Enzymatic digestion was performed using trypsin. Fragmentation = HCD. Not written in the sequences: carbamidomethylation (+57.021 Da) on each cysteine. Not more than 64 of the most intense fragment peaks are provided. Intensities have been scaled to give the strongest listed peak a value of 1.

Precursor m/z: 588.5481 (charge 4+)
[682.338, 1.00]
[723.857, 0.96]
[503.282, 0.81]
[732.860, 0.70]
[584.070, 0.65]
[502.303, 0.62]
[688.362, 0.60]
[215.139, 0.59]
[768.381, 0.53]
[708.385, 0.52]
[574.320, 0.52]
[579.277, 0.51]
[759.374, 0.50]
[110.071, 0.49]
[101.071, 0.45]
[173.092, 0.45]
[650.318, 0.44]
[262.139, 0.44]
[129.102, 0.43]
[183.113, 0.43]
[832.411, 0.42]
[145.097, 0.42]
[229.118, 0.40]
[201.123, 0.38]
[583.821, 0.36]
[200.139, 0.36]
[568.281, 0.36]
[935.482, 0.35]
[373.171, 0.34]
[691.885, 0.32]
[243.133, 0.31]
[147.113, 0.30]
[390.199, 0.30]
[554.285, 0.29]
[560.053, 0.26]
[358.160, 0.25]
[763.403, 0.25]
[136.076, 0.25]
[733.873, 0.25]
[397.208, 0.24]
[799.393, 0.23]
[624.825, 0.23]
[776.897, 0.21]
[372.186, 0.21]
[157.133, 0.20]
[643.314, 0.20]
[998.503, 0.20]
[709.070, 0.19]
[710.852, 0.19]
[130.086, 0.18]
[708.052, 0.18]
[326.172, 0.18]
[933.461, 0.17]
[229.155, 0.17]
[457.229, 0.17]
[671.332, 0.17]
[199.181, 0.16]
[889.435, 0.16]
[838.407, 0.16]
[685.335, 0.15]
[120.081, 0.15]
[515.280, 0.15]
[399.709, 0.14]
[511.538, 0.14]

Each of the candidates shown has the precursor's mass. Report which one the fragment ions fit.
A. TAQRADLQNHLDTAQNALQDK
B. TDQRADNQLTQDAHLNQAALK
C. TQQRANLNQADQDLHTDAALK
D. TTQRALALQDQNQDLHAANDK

Option: A; peptide: TAQRADLQNHLDTAQNALQDK. Matching b and y ions: 16 for A, 1 for B, 1 for C and 2 for D.

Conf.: 99%
Peak identities: b12^2+ 682.34, b13-H2O^2+ 723.86, y4 503.28, b13^2+ 732.86, y6 688.36, b14^2+ 768.38, y5 574.32, b14-H2O^2+ 759.37, immonium H 110.07, immonium Q 101.07, b2 173.09, y2 262.14, y1-H2O 129.10, b15^2+ 832.41, a2 145.10, DL internal 229.12, DL-CO internal 201.12, b10^2+ 568.28, y3-NH3 373.17, y1 147.11, y3 390.20, y7-NH3 799.39, b11^2+ 624.83, y3-H2O 372.19, b6 643.31, b9 998.50, y1-NH3 130.09, y6-NH3 671.33, b16^2+ 889.44, y7-H2O^2+ 399.71
Probable co-eluting peptide: EITALAPSTM[+15.9949]K (2+, m/z 589.31): b2 243.13, y5 579.28, y6 650.32, y7 763.40, y9 935.48